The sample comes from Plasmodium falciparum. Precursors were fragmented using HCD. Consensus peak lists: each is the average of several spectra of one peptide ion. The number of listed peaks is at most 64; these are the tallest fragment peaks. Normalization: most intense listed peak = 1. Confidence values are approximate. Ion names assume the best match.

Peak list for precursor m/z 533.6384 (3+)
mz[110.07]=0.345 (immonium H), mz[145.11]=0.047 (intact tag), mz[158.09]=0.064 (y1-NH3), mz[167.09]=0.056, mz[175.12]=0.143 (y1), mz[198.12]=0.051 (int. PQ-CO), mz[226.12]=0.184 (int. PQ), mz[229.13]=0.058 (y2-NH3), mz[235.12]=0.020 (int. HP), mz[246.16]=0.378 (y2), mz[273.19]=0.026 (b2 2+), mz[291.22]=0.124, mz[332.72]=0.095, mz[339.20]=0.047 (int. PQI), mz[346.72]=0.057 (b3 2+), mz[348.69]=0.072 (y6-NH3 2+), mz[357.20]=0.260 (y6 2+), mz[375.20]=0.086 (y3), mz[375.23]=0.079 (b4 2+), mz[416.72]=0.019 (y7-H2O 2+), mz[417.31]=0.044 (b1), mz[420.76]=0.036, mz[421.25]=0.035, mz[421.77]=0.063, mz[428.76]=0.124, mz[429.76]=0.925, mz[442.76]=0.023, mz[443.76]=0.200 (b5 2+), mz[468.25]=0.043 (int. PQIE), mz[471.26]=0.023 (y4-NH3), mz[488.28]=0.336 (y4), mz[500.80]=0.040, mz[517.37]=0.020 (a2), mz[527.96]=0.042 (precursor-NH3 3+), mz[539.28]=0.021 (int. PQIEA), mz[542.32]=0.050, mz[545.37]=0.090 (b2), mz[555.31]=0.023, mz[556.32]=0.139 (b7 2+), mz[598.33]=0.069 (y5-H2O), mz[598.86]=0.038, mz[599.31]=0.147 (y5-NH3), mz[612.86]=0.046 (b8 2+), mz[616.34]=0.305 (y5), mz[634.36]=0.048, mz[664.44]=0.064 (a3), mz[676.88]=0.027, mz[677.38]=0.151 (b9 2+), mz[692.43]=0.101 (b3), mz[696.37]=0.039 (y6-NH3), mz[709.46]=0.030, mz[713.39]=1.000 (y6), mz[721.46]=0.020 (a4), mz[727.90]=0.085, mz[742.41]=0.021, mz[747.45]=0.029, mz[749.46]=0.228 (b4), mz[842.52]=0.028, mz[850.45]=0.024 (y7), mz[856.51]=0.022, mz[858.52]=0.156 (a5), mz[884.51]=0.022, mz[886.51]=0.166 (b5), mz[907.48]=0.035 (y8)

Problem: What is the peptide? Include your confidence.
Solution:
1. (+144.10)-K(+144.10)QFGHPQIEAR - almost certain